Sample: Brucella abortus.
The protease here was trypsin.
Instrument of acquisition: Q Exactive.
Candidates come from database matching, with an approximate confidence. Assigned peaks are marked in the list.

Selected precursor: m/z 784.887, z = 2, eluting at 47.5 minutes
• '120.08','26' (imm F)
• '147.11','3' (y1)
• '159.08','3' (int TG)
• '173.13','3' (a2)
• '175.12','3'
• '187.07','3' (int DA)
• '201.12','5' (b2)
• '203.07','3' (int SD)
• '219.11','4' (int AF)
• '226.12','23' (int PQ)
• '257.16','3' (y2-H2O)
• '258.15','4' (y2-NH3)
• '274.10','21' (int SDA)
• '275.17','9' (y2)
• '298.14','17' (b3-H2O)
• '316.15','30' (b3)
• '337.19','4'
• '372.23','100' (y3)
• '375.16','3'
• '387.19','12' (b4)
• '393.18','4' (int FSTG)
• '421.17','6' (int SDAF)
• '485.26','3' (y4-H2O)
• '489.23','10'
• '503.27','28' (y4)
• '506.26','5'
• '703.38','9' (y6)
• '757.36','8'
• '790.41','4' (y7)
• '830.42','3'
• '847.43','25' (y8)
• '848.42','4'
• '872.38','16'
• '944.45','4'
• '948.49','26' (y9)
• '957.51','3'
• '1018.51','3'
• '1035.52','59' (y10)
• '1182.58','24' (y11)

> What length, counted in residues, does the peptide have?
A total of 15 residues.

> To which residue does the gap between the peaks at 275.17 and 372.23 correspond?
A gap of 97.06 fits proline (P), residue mass 97.05.

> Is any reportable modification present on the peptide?
Modifications to report: none.

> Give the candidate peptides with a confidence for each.
LSDAFSTGSSIMPQK
Match confidence: 99%

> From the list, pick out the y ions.
y1, y2, y3, y4, y6, y7, y8, y9, y10 and y11.